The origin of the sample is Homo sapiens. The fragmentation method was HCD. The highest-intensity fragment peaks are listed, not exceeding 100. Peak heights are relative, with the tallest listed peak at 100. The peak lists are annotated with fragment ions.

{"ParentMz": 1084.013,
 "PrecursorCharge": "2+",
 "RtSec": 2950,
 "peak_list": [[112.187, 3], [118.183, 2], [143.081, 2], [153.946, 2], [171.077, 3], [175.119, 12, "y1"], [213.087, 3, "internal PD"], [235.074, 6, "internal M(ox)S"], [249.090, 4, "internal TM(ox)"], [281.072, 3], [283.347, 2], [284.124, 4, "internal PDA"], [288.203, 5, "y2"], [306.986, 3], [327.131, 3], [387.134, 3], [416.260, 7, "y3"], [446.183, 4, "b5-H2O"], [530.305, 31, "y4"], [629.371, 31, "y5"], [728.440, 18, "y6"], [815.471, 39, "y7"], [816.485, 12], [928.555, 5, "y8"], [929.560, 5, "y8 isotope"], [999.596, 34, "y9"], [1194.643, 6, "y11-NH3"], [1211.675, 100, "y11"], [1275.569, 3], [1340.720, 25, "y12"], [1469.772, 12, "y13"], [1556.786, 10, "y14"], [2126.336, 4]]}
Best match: SSTSTM(ox)SEEPDALSVVNQLR
Confidence: confident, 99%
Competing matches: nothing close
PTMs: oxidation on M6 | Formula: C87H147N25O37S | Source protein: Armadillo repeat-containing protein 1 (ARMC1, Q9NVT9) | Position in protein: 3-22 | Protein's organism: Homo sapiens | Measured neutral mass: 2166.011 Da | Order not fixed by the main ion series: S1-M6, P10-D11